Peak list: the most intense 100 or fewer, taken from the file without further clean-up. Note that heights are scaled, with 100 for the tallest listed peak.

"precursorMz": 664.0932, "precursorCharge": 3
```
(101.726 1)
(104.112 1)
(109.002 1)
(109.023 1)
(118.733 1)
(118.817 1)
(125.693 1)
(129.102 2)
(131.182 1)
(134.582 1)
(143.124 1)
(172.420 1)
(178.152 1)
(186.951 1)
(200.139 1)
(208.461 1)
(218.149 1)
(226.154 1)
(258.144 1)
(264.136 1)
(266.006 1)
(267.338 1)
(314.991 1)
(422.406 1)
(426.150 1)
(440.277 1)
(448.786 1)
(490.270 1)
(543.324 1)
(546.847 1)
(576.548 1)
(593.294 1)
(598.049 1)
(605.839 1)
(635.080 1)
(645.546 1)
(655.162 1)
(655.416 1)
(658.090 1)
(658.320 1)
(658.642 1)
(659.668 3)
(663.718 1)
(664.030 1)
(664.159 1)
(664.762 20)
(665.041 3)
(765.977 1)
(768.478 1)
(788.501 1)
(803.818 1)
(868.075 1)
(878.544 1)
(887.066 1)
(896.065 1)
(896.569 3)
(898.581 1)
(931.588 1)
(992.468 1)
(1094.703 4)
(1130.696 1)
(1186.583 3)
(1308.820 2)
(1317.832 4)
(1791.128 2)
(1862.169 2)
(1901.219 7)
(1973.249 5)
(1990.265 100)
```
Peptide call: KAGGTKPKKPVGAAKKPKKA (60%); else something else (40%)
Peak labels: 218.149 is y2, 898.581 is y9, 1094.703 is y11, 1791.128 is y18, 896.065 is y18^2+, 1862.169 is y19, 931.588 is y19^2+, 200.139 is b2, 543.324 is b6, 768.478 is b8, 896.569 is b9, 448.786 is b9^2+, 546.847 is b11^2+, 887.066 is b18^2+, 1901.219 is b19, 440.277 is b9-NH3^2+, 765.977 is b16-NH3^2+, 658.090 is p-H2O^3+, 1990.265 is p

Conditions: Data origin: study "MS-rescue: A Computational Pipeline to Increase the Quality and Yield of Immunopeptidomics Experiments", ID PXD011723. This one is from Homo sapiens. Immunopeptidomics of the Jurkat T-cell leukemia line, in which HLA class I peptides were isolated after cell lysis with different detergents at concentrations above or below their critical micelle concentration. The data serve to test a computational pipeline that refines peptide-spectrum assignment using the HLA allele binding specificities of the cell line. Measurement was carried out with no protease digestion. Measured on Orbitrap Fusion Lumos.